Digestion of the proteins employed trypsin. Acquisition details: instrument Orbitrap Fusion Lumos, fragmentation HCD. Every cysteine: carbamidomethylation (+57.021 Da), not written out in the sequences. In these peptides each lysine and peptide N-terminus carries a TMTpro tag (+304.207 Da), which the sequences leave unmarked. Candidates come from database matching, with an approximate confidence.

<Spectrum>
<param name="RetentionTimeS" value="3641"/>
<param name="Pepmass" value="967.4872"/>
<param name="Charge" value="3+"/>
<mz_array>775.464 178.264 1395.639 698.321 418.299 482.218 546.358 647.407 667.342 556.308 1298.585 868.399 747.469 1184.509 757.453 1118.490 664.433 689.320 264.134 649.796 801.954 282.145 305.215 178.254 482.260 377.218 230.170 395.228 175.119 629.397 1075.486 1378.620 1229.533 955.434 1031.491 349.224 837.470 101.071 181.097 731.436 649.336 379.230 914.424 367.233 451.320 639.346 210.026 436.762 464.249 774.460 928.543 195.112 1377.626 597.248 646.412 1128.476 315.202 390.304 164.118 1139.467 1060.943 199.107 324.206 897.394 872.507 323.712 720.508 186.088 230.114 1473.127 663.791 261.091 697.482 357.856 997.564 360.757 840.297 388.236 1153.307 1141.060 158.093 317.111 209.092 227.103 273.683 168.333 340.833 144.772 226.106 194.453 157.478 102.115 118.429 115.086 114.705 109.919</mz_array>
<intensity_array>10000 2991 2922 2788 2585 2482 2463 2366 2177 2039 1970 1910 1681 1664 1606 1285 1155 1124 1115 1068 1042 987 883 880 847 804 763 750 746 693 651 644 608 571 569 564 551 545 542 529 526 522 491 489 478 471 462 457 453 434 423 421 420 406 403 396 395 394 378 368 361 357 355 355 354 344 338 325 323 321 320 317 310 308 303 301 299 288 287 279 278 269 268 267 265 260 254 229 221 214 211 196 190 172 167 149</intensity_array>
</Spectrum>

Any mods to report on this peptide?
Yes. Reportable: oxidation on M14.

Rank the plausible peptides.
LQTQPPSLSGQPPM(+15.99)YSGTLDCFR 0.90

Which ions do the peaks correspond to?
101.071 = Q immonium, 158.093 = y1-NH3, 175.119 = y1, 264.134 = PPS-H2O internal, 282.145 = PPS internal, 305.215 = cleaved tag, 390.304 = a1, 395.228 = PPSL internal, 418.299 = b1, 482.218 = y3, 482.260 = PPSLS internal, 546.358 = b2, 597.248 = y4, 629.397 = b3-H2O, 647.407 = b3, 747.469 = a4, 757.453 = b4-H2O, 775.464 = b4, 868.399 = y7, 872.507 = b5, 955.434 = y8, 1118.490 = y9, 1298.585 = y11-CH4SO, 1395.639 = y12-CH4SO